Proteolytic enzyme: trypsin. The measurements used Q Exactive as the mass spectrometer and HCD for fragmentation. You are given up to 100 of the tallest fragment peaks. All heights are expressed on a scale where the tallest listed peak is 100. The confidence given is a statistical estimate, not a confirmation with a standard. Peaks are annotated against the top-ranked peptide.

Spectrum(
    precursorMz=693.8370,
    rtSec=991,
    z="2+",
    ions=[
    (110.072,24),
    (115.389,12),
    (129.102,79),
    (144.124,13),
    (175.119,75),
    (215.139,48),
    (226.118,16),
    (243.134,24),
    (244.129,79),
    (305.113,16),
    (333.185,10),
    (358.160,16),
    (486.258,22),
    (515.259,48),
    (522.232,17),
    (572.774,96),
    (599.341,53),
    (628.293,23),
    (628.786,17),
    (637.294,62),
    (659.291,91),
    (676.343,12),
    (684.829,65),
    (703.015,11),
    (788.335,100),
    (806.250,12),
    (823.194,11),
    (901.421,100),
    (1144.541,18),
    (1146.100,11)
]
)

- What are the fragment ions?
  175.119  y1 +R
522.232  y4 +TMD
659.291  y5 +H
788.335  y6 +E
901.421  y7 +I
515.259  y8++ +K
1144.541  y9 +D
572.774  y9++
637.294  y10++ +E
243.134  b2 +IE
358.160  b3 +D
486.258  b4 +K
599.341  b5 +I
628.293  y10-H2O++
628.786  y10-NH3++
215.139  a2
684.829  precursor-H2O++
244.129  int. DK
110.072  immonium H

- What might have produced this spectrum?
  IEDKIEHTMDR
Probability correct: 99%

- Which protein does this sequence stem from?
  Uncharacterized protein (PSYICH_LOCUS2983, A0A9P0CMK9), residues 64 to 74.

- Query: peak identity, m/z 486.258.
  Ion b4 is the peak at m/z 486.258: the first 4 residues (IEDK), charge 1+.

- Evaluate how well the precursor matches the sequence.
  Theoretical m/z = 693.8377, thus error = -1.1 ppm.

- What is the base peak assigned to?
  Identity of m/z 901.421: y7 - the last 7 residues (IEHTMDR), charge 1+.